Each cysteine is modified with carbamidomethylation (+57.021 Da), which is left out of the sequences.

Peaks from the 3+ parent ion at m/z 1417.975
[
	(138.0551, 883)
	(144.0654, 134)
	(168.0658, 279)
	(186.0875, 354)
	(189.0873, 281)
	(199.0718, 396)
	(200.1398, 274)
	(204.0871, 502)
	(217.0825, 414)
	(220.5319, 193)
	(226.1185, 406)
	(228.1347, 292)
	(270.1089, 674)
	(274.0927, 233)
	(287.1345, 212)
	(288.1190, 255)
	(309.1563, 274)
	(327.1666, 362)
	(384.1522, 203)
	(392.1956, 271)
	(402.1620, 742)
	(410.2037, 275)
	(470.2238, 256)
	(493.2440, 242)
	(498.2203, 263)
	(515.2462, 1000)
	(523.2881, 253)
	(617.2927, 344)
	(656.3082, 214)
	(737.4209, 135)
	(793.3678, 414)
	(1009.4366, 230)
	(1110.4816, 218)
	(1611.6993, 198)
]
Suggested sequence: DTANLFPQTTLTLSM(ox)QPDTEGTFDVECLTTDHYTGGMK
Confidence: probable
Mods: oxidation on M15 | Formula: C181H279N45O67S3 | Monoisotopic mass: 4250.8970 Da | Intensity explained: 70% | Protein match: Ceruloplasmin (CP, F6PQ46)
Assignments: 186.0875 (int(AN)) | 189.0873 (a2) | 199.0718 (b2-H2O) | 200.1398 (int(NL-CO)) | 217.0825 (b2) | 226.1185 (int(PQ)) | 228.1347 (int(NL)) | 270.1089 (b3-H2O) | 287.1345 (int(TAN)) | 288.1190 (b3) | 309.1563 (int(PQT-H2O)) | 327.1666 (int(PQT)) | 384.1522 (b4-H2O) | 392.1956 (y4) | 402.1620 (b4) | 493.2440 (y5) | 498.2203 (b5-NH3) | 515.2462 (b5) | 656.3082 (y6) | 793.3678 (y7) | 1009.4366 (y9) | 1110.4816 (y10) | 1611.6993 (y14)

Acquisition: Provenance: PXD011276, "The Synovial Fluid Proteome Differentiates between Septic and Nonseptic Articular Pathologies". Sample organism: Equus caballus. Recorded for this sample: material: synovial fluid; health: osteoarthritis; extract: ProteoMiner low-abundance protein enrichment, on-bead tryptic digest. Proteins were subjected to digestion with trypsin. Instrument for these spectra: Q Exactive.